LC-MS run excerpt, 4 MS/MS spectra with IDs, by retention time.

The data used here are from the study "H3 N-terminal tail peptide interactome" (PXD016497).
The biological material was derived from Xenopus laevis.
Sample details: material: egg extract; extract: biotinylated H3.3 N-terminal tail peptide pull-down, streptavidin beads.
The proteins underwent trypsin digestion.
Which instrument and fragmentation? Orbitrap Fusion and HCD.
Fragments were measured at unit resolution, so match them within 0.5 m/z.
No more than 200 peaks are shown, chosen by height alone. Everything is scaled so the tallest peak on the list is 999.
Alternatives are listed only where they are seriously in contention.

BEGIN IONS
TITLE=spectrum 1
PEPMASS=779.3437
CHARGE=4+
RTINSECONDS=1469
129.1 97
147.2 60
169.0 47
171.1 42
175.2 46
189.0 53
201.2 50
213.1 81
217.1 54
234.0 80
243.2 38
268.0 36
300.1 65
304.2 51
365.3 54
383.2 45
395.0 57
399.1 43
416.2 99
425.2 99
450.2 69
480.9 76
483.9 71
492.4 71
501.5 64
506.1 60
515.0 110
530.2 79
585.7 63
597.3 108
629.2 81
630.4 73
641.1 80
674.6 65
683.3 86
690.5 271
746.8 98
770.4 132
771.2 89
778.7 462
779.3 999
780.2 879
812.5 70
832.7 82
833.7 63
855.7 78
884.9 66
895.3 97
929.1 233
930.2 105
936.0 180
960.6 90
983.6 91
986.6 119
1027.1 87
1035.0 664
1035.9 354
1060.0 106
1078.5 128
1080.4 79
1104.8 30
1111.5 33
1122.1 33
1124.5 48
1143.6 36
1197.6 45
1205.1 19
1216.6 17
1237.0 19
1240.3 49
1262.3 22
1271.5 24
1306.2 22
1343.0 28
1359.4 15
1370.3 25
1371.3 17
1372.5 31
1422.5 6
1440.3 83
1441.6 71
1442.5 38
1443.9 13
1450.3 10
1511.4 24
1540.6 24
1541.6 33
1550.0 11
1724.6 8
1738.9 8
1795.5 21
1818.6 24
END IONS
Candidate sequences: {"TDAKETANQSPDSTEVAEEKMDSEASESK": "99%"}
Molecular formula: C123H200N34O58S | Theoretical neutral mass: 3113.3466 Da | Explained intensity: 26% | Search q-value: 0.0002
Interpreted peaks: 129.1 = y1-H2O | 147.2 = y1 | 189.0 = a2 | 217.1 = b2 | 234.0 = y2 | 399.1 = b4-NH3 | 416.2 = b4 | 450.2 = y4 | 492.4 = y9 2+ | 690.5 = y19 3+ | 770.4 = y14 2+ | 929.1 = y17 2+ | 983.6 = y9 | 986.6 = y18 2+ | 1035.0 = y19 2+ | 1078.5 = y20 2+ | 1111.5 = y10 | 1143.6 = b11

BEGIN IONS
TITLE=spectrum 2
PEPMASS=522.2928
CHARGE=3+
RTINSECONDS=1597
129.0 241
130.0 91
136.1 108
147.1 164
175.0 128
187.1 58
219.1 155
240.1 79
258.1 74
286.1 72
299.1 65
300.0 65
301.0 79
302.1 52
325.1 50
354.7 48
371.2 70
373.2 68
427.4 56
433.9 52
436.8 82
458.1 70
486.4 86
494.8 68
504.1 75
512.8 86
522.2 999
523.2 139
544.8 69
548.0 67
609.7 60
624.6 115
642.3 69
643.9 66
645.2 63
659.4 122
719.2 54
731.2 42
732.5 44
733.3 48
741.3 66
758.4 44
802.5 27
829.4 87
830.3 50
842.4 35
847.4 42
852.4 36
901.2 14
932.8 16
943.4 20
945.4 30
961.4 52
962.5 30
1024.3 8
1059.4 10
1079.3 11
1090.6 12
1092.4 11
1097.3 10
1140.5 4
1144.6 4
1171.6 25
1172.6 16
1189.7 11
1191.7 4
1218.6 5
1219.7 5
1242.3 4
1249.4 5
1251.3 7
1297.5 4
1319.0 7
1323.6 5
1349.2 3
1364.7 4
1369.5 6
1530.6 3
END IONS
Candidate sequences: {"QM(ox)AQFANRTKLLK": "99%"}
Molecular formula: C68H117N21O19S | Theoretical neutral mass: 1563.8555 Da | Explained intensity: 20% | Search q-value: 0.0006 | Taxon: Xenopus laevis
Interpreted peaks: 129.0 = y1-H2O | 147.1 = y1 | 187.1 = y3 2+ | 258.1 = b2-H2O | 373.2 = y3 | 436.8 = y7 2+ | 458.1 = b4-NH3 | 609.7 = y10 2+ | 719.2 = y12 2+ | 758.4 = y6 | 943.4 = y8 | 945.4 = b8-H2O | 1090.6 = y9 | 1218.6 = y10

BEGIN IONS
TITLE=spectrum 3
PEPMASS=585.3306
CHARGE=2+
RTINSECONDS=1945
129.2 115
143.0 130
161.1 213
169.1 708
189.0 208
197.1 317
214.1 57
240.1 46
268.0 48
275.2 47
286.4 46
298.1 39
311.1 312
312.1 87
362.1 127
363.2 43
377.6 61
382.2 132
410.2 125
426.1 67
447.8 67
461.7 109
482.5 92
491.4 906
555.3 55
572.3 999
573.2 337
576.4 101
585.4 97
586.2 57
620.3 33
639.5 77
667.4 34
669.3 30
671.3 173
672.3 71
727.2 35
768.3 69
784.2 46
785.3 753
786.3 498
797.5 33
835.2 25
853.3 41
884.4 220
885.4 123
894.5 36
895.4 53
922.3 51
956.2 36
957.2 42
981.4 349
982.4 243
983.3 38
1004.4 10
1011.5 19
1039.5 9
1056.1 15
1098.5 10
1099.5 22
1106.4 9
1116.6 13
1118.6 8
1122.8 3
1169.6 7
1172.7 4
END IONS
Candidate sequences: {"STPVNVPLSQK": "99%"}
Molecular formula: C51H88N14O17 | Theoretical neutral mass: 1168.6452 Da | Explained intensity: 58% | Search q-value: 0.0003
Interpreted peaks: 161.1 = a2 | 189.0 = b2 | 268.0 = b3-H2O | 275.2 = y2 | 362.1 = y3 | 363.2 = y3 iso1 | 482.5 = y9-H2O 2+ | 491.4 = y9 2+ | 572.3 = y5 | 573.2 = y5 iso1 | 576.4 = p-H2O 2+ | 671.3 = y6 | 672.3 = y6 iso1 | 768.3 = y7-NH3 | 785.3 = y7 | 884.4 = y8 | 885.4 = y8 iso1 | 895.4 = b9 | 981.4 = y9 | 982.4 = y9 iso1

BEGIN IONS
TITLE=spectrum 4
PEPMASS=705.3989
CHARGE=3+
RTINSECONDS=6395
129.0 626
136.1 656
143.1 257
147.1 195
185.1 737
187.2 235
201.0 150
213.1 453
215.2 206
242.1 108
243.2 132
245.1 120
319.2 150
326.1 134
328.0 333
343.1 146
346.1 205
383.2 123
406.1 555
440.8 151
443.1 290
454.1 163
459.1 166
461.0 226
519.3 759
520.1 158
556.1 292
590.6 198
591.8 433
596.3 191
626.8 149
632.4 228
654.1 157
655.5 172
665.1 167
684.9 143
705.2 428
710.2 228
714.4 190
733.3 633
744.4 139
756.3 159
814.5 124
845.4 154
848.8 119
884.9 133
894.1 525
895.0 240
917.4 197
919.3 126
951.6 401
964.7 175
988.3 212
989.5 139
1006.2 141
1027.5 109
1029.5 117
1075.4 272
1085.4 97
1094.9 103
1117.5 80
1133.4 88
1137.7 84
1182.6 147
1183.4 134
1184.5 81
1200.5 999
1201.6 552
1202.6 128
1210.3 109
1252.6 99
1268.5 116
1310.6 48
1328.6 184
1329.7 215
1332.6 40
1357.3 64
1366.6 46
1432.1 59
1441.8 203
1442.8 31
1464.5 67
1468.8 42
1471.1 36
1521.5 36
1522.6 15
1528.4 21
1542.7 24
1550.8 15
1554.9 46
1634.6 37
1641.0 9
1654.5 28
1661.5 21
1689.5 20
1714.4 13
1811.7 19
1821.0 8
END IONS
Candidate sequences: {"VIDPFTIKPLDAATILSSGR": "99%"}
Molecular formula: C96H160N24O29 | Theoretical neutral mass: 2113.1783 Da | Explained intensity: 42% | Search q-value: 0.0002 | Taxon: Xenopus laevis
Interpreted peaks: 185.1 = a2 | 213.1 = b2 | 319.2 = y3 | 328.0 = b3 | 406.1 = y4 | 519.3 = y5 | 520.1 = y5 iso1 | 591.8 = y12-H2O 2+ | 632.4 = y6 | 665.1 = y13 2+ | 733.3 = y7 | 845.4 = y16 2+ | 884.9 = y17-H2O 2+ | 894.1 = y17 2+ | 951.6 = y18 2+ | 1200.5 = y12 | 1201.6 = y12 iso1 | 1310.6 = b12 | 1328.6 = y13 | 1441.8 = y14 | 1442.8 = y14 iso1 | 1542.7 = y15